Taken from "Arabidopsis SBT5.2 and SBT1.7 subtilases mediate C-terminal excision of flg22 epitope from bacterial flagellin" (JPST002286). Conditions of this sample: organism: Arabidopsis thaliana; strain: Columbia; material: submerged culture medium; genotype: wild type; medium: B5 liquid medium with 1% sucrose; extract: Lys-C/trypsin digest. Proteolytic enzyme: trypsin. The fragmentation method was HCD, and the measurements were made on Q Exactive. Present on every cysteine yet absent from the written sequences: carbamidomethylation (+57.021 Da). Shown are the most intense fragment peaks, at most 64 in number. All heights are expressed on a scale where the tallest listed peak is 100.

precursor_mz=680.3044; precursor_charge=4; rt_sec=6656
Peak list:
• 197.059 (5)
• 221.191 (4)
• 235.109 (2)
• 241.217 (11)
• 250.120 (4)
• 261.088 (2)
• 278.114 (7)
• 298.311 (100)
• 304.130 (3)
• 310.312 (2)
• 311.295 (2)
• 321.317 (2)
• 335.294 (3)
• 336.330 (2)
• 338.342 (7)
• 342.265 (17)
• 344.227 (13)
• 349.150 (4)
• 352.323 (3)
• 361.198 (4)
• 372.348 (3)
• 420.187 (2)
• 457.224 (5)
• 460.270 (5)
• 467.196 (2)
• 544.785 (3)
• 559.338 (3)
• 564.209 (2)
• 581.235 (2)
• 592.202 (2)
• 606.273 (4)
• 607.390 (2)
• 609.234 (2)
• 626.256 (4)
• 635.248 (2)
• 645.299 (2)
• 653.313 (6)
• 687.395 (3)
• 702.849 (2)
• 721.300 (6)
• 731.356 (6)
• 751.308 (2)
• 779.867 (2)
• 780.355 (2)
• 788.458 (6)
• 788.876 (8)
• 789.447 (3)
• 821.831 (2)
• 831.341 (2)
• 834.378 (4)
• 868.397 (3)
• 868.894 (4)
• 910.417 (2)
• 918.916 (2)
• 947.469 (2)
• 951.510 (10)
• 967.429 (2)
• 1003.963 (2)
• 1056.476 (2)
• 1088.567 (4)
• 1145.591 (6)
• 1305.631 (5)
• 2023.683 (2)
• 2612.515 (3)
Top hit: ANYNYAANTCNGVCGHYTQVVWR
Confidence: 0.99
Mods: only the fixed ones
Elemental formula: C117H168N36O36S2
Precursor mass error: +0.8 ppm
Assignments: 361.20 -> y2 +WR, 460.27 -> y3 +V, 559.34 -> y4 +V, 687.40 -> y5 +Q, 951.51 -> y7 +YT, 1088.57 -> y8 +H, 544.79 -> y8^2+, 1145.59 -> y9 +G, 1305.63 -> y10 +C, 653.31 -> y10^2+, 702.85 -> y11^2+ +V, 731.36 -> y12^2+ +G, 868.40 -> y14^2+ +CN, 918.92 -> y15^2+ +T, 349.15 -> b3 +ANY, 626.26 -> b5 +NY, 779.87 -> y13-17^2+, 910.42 -> y15-17^2+, 967.43 -> y16-17^2+, 609.23 -> b5-17, 751.31 -> b7-17, 420.19 -> int NYAA, 868.89 -> y14^2+ M+1